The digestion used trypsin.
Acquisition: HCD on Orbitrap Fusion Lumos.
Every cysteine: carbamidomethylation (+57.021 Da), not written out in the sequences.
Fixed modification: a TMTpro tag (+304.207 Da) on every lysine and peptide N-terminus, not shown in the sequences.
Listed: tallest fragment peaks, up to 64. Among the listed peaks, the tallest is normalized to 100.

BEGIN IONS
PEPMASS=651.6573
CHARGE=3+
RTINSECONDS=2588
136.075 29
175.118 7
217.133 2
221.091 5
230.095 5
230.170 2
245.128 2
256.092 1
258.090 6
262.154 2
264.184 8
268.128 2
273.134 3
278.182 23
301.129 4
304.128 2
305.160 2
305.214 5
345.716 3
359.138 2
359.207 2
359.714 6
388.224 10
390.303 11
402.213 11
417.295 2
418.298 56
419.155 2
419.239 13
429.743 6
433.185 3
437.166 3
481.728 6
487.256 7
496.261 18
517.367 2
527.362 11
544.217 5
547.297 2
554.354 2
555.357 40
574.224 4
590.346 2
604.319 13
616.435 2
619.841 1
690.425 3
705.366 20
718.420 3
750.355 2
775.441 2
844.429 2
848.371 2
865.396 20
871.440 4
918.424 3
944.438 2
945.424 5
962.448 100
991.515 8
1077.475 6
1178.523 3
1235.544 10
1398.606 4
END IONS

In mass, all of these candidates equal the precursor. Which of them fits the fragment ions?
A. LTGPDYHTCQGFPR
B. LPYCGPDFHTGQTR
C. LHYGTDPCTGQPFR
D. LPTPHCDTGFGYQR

C, sequence LHYGTDPCTGQPFR. For the b and y ions, the match counts are 5 for A, 2 for B, 21 for C and 2 for D.

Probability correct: 99%
Ion assignments:
- 175.118: y1
- 419.239: y3
- 547.297: y4
- 604.319: y5
- 705.366: y6
- 865.396: y7
- 962.448: y8
- 481.728: y8^2+
- 1077.475: y9
- 1178.523: y10
- 1235.544: y11
- 1398.606: y12
- 418.298: b1
- 555.357: b2
- 278.182: b2^2+
- 718.420: b3
- 359.714: b3^2+
- 775.441: b4
- 388.224: b4^2+
- 991.515: b6
- 496.261: b6^2+
- 305.160: y2-NH3
- 402.213: y3-NH3
- 848.371: y7-NH3
- 944.438: y8-H2O
- 945.424: y8-NH3
- 429.743: b5-H2O^2+
- 487.256: b6-H2O^2+
- 390.303: a1
- 527.362: a2
- 690.425: a3
- 217.133: int. PF-CO
- 221.091: int. YG
- 230.095: int. PC-CO
- 245.128: int. PF
- 258.090: int. PC
- 273.134: int. HY-CO
- 301.129: int. HY
- 359.138: int. PCT
- 437.166: int. YGTD
- 544.217: int. PCTGQ
- 136.075: imm(Y)
- 305.214: intact tag